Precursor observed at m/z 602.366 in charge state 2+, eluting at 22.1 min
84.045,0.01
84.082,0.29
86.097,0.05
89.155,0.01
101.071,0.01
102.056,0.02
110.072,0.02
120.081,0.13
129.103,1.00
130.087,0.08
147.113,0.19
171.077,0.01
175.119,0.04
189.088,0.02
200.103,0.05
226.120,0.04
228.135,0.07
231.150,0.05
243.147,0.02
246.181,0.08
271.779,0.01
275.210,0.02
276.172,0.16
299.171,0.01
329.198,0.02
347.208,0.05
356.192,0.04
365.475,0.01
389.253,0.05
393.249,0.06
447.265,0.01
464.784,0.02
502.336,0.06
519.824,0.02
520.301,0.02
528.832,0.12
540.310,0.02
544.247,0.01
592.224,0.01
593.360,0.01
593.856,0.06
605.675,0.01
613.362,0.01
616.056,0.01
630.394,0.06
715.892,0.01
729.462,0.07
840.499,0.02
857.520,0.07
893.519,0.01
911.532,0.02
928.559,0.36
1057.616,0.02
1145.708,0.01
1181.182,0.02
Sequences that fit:
  FKAQVQLNKK (secure, 99%)
Modified residues: none
Molecular formula: C55H94N16O14
Explained intensity: 86%
Species: Homo sapiens
Measured neutral mass: 1202.717 Da
Peaks accounted for: 129.103 y1-H2O | 928.559 y8 | 84.082 Imm-K-NH3 | 147.113 y1 | 276.172 b2 | 120.081 Imm-F | 528.832 y9 2+ | 130.087 y1-NH3 | 228.135 internal QV | 729.462 y6 | 857.520 y7 | 593.856 prec-NH3 2+ | 502.336 y4 | 630.394 y5 | 86.097 Imm-L/I | 389.253 y3 | 347.208 b3 | 200.103 internal AQ | 356.192 internal QVQ | 464.784 y8 2+ | 1057.616 b9 | 840.499 y7-NH3 | 243.147 internal NK | 329.198 b3-H2O | 275.210 y2 | 911.532 y8-NH3 | 520.301 b9-H2O 2+ | 613.362 y5-NH3 | 101.071 Imm-Q | 593.360 prec-H2O 2+ | 84.045 Imm-Q-NH3 | 299.171 internal AQV

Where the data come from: This sample is of Homo sapiens origin. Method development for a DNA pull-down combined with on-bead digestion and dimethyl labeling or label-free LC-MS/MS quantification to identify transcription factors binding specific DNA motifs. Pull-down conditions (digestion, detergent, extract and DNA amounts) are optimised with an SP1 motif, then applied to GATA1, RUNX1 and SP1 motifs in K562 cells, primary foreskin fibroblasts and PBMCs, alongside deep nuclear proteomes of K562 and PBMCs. Recorded for this sample: treatment: SP1 motif DNA; method: label-free; reduction/alkylation: TCEP and MMTS. Proteolysis was carried out with trypsin. The method of fragmentation was HCD.